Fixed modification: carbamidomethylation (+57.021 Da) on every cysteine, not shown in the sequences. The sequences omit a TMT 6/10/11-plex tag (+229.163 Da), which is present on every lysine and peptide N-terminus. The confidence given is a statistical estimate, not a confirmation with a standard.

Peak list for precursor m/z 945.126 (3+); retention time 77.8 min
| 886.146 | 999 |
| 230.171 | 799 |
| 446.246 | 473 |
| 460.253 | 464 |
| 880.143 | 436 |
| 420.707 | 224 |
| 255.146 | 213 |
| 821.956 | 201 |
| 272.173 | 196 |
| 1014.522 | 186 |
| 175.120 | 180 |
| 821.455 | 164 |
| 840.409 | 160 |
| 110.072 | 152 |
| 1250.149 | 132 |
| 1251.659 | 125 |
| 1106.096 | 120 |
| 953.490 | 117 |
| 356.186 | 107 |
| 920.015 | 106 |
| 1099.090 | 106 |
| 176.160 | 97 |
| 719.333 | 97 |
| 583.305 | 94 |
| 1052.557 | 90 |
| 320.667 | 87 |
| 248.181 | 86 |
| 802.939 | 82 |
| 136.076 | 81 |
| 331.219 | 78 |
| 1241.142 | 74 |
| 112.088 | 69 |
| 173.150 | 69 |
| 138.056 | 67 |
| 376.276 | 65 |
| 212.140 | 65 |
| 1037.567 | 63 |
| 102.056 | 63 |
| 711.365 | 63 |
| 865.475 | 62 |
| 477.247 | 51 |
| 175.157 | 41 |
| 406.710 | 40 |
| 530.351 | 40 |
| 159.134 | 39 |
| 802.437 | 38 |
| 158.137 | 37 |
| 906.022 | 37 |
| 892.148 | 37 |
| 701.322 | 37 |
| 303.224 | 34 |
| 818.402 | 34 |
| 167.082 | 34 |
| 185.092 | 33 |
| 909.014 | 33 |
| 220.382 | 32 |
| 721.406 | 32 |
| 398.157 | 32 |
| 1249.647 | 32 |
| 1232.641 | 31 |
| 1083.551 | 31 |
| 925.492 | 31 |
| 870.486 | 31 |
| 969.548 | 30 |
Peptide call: TDHGAEIVY[Phospho]KS[Phospho]PVVSGDTSPR
Certainty: 0.99
Also possible: none in contention
Modifications: phosphorylation on Y9 and phosphorylation on S11
Elemental formula: C111[13C]8H193N29[15N]2O44P2
Monoisotopic mass: 2832.3502 Da
Bond coverage: 14 of 20
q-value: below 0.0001
Protein match: Microtubule-associated protein tau (Mapt, P10637)
Location: 678-698
Peak labels:
* 230.171 = intact tag
* 446.246 = b2
* 460.253 = y4
* 420.707 = b6(2+)
* 255.146 = y2-NH3
* 272.173 = y2
* 1014.522 = y10
* 175.120 = y1
* 840.409 = b6
* 110.072 = H immonium
* 953.490 = b7
* 356.186 = b5(2+)
* 719.333 = y7
* 583.305 = b3
* 1052.557 = b8
* 320.667 = b4(2+)
* 136.076 = Y immonium
* 331.219 = b1
* 112.088 = R-NH3 immonium
* 102.056 = E immonium
* 711.365 = b5
* 477.247 = b7(2+)
* 701.322 = y7-H2O
* 303.224 = a1
* 818.402 = y8
* 167.082 = int. SP-H2O
* 185.092 = int. SP
* 1083.551 = y11-H3PO4
* 925.492 = a7

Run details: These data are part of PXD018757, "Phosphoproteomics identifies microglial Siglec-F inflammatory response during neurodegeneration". The material is from Mus musculus. Experimental condition: method: TMT labelled, phosphopeptide enrichment, LC-MS/MS. Protein digestion was performed with trypsin. The method of fragmentation was HCD.